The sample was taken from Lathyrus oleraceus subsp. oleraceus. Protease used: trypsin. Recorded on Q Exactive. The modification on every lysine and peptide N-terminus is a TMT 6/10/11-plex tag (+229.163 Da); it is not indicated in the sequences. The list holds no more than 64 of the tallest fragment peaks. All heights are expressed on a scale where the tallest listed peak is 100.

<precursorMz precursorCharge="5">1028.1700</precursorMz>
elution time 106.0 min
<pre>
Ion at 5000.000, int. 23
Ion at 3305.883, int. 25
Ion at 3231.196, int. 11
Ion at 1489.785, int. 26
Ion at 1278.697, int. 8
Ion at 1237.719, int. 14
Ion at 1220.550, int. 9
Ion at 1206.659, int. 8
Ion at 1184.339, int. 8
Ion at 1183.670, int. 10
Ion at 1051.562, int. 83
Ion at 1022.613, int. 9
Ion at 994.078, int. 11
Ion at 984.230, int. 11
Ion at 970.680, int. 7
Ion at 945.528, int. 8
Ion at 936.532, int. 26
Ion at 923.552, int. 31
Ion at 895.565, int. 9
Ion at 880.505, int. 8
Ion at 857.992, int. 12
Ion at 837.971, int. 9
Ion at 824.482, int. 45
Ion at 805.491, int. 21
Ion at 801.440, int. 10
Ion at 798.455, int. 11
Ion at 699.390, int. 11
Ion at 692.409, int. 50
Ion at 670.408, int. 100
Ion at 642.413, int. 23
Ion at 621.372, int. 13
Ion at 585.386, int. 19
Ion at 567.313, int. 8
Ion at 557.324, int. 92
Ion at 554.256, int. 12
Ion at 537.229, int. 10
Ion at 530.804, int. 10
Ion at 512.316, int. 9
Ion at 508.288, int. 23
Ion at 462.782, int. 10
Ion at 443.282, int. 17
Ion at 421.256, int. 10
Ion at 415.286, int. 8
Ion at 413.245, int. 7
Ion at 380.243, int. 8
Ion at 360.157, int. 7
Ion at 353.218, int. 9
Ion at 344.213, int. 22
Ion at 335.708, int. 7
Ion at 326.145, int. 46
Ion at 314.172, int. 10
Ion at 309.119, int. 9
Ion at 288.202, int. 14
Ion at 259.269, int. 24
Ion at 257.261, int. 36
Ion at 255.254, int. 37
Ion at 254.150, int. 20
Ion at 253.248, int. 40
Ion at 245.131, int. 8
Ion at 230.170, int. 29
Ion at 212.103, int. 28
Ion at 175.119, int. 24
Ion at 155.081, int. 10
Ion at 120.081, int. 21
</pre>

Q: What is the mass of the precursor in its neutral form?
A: Mass (neutral) 5135.814 Da, computed as (m/z − 1.00728) × 5.

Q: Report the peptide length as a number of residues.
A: Residue count: 40.

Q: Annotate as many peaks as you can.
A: y1 = 175.119; y3 = 421.256; y4 = 508.288; y5 = 621.372; y6 = 692.409; y7 = 805.491; y8 = 936.532; y9 = 1051.562; y11 = 1278.697; y13 = 1489.785; b1 = 344.213; b2 = 443.282; b3 = 557.324; b4 = 670.408; b6 = 824.482; b7 = 923.552; b8 = 1022.613; b21^3 = 984.230; b24 = 3305.883; b26^3 = 1183.670; a2 = 415.286; a4 = 642.413; int(PG) = 155.081; int(PN) = 212.103; int(MI) = 245.131; int(PGV) = 254.150; int(VVD) = 314.172; int(PNN) = 326.145; int(PGVV) = 353.218; int(IDM) = 360.157; int(PNNID) = 554.256; int(PGVVVD) = 567.313; imm(F) = 120.081; whole tag = 230.170

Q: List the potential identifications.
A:
#1 NVNLPGVVVDLPTLTDKDKEDILEWGVPNNIDMIALSFVR (almost certain)

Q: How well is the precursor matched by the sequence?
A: That is an error of -1.0 ppm, since the calculated m/z is 1028.1711.

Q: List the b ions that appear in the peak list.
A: b1, b2, b3, b4, b6, b7, b8, b21, b24 and b26.

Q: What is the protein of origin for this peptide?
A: Pyruvate kinase (KIW84_011328, A0A9D4YNY4, Pisum sativum), residues 177 to 216.

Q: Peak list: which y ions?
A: y1, y3, y4, y5, y6, y7, y8, y9, y11 and y13.